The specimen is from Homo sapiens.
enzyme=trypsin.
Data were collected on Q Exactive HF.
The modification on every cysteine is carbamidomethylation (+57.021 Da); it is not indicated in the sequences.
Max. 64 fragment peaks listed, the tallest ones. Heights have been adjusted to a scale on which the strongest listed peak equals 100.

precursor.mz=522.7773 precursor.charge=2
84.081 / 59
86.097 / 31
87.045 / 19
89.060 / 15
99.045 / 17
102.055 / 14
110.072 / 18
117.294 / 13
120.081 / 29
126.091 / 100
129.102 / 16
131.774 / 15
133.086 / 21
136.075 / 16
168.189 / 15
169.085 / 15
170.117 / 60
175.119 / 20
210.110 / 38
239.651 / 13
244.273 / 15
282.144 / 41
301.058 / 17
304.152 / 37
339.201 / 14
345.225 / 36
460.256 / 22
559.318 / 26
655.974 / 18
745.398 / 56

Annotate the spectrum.
175.119,y1 +R
345.225,y3 +GI
460.256,y4 +D
559.318,y5 +V
745.398,y6 +W
282.144,b2-H2O
102.055,a1
86.097,L/I immonium
126.091,K(ac)-NH3 immonium

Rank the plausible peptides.
EK[Acetyl]WVDGIR
Confidence: 99%